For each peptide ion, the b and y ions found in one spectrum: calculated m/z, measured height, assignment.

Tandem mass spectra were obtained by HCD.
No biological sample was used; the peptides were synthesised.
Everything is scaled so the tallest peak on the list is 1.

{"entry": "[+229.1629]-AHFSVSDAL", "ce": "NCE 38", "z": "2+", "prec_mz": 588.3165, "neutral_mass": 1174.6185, "peak_mz": [132.102, 203.139, 301.207, 336.687, 386.221, 429.737, 438.266, 487.251, 585.335, 672.367, 771.435, 973.494], "abundance": [0.170, 0.170, 0.180, 1.000, 0.090, 0.140, 0.940, 0.540, 0.280, 0.340, 0.060, 0.080], "label": ["y1", "y2", "b1", "b4++", "b5++", "b6++", "b2", "b7++", "b3", "b4", "b5", "b7"]}

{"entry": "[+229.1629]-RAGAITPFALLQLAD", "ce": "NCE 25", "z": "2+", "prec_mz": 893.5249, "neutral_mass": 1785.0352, "peak_mz": [205.082, 318.166, 386.271, 446.225, 522.314, 557.832, 559.309, 614.374, 670.916, 698.451, 734.945, 791.488, 799.499, 827.006, 987.551, 1043.620, 1088.599, 1114.657, 1227.741, 1340.825, 1468.884], "abundance": [0.020, 0.040, 0.010, 0.060, 0.010, 0.070, 0.030, 0.210, 0.270, 0.040, 1.000, 0.890, 0.080, 0.720, 0.030, 0.020, 0.010, 0.040, 0.060, 0.080, 0.030], "label": ["y2", "y3", "b1", "y4", "b8++", "b9++", "y5", "b10++", "b11++", "b5", "b12++", "b13++", "b6", "b14++", "y9", "b8", "y10", "b9", "b10", "b11", "b12"]}

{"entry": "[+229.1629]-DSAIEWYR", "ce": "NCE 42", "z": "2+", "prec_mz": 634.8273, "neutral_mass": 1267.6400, "peak_mz": [175.119, 338.182, 345.197, 432.229, 503.266, 524.262, 616.350, 653.304, 745.393, 766.388, 837.425, 924.457, 931.472], "abundance": [1.000, 0.160, 0.380, 0.300, 0.790, 0.310, 0.430, 0.050, 0.560, 0.030, 0.040, 0.240, 0.040], "label": ["y1", "y2", "b1", "b2", "b3", "y3", "b4", "y4", "b5", "y5", "y6", "y7", "b6"]}

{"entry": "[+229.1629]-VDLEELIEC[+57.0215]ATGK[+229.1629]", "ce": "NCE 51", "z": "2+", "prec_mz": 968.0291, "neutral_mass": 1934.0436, "peak_mz": [329.239, 376.276, 433.297, 444.266, 534.345, 557.350, 605.382, 686.392, 765.413, 815.435, 928.519], "abundance": [0.230, 0.060, 0.100, 1.000, 0.050, 0.180, 0.020, 0.350, 0.010, 0.280, 0.050], "label": ["b1", "y1", "y2", "b2", "y3", "b3", "y4", "b4", "y5", "b5", "b6"]}

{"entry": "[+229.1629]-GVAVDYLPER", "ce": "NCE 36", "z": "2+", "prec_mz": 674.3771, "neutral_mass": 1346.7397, "peak_mz": [175.119, 287.192, 304.162, 386.260, 401.214, 457.297, 514.298, 556.366, 671.393, 677.362, 792.389, 834.456, 891.457, 947.540, 962.494, 1061.563, 1173.635], "abundance": [0.380, 0.110, 0.010, 0.160, 0.160, 0.180, 0.050, 0.120, 1.000, 0.900, 0.070, 0.400, 0.050, 0.250, 0.120, 0.040, 0.070], "label": ["y1", "b1", "y2", "b2", "y3", "b3", "y4", "b4", "b5", "y5", "y6", "b6", "y7", "b7", "y8", "y9", "b9"]}

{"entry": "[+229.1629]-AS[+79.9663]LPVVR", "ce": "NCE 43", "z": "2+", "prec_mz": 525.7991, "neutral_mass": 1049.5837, "peak_mz": [175.119, 274.187, 301.207, 373.256, 468.206, 470.309, 581.290, 583.393], "abundance": [1.000, 0.090, 0.230, 0.020, 0.040, 0.260, 0.050, 0.110], "label": ["y1", "y2", "b1", "y3", "b2", "y4", "b3", "y5"]}

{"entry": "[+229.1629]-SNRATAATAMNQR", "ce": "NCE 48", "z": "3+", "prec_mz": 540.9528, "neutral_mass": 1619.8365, "peak_mz": [175.119, 294.177, 303.178, 317.202, 415.738, 417.220, 431.245, 451.256, 501.780, 537.299, 548.261, 619.298, 720.346, 791.383, 862.420, 963.468, 1034.505], "abundance": [1.000, 0.200, 0.190, 0.310, 0.150, 0.170, 0.270, 0.280, 0.630, 0.520, 0.180, 0.330, 0.360, 0.290, 0.250, 0.130, 0.150], "label": ["y1", "b3++", "y2", "b1", "b6++", "y3", "b2", "b7++", "b8++", "b9++", "y4", "y5", "y6", "y7", "y8", "y9", "y10"]}